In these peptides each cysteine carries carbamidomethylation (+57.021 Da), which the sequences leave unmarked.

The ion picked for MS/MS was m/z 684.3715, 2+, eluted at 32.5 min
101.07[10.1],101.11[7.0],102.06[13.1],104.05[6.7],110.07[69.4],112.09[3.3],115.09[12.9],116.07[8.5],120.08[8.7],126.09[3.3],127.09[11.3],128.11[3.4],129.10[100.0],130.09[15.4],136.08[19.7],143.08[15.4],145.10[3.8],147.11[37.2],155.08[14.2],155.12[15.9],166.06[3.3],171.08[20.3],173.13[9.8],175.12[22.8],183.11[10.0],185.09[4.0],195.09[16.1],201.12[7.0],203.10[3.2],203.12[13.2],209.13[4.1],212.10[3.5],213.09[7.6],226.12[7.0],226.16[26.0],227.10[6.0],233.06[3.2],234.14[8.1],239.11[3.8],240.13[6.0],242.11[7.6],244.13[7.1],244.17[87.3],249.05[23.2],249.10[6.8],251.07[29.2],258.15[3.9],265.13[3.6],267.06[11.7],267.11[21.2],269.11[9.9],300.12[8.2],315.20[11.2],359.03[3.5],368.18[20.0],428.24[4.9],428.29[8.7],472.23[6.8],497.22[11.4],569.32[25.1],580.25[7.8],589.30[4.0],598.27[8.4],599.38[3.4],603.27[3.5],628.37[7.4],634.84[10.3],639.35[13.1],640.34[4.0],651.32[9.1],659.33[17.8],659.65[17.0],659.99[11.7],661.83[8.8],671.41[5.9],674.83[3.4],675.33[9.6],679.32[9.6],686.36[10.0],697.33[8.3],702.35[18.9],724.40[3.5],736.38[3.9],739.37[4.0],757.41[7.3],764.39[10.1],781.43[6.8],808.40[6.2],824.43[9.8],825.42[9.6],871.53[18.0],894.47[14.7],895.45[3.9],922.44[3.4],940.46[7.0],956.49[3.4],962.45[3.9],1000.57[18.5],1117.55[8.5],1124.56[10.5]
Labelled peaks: y1+ (147.11); y2+ (244.17); y3+ (315.20); y4+ (428.29); y6+ (671.41); y8+ (871.53); y9+ (1000.57); y10++ (569.32); y11++ (634.84); b3+ (368.18); b4+ (497.22); b5+ (598.27); b6+ (697.33); b8+ (940.46); b10+ (1124.56); y1-H2O+ (129.10); y1-NH3+ (130.09); y2-H2O+ (226.16); b5-H2O+ (580.25); b6-H2O+ (679.32); b7-NH3+ (808.40); b8-H2O+ (922.44); a2+ (203.12); Imm-K (101.11); Imm-E (102.06); Imm-M (104.05); Imm-H (110.07)
Potential peptides: {"VMHETVKDLAPK": "99%"}
PTMs: none
Formula: C60H102N16O18S
Calculated mass: 1366.7279 Da
Share of listed intensity explained: 46%
Source protein: Hexokinase-2 (HK2, P52789)
Organism: Homo sapiens
Observed mass: 1366.728 Da
Order taken from the database: K7-D8

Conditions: Sample from Homo sapiens. Sample details: material: colon mucosa biopsy (sigmoid); clinical group: ulcerative colitis (non-inflamed tissue); method: nanoLC C18, Q Exactive Plus, positive DDA, label-free. Protein cleavage by trypsin. Note that fragmentation was by HCD.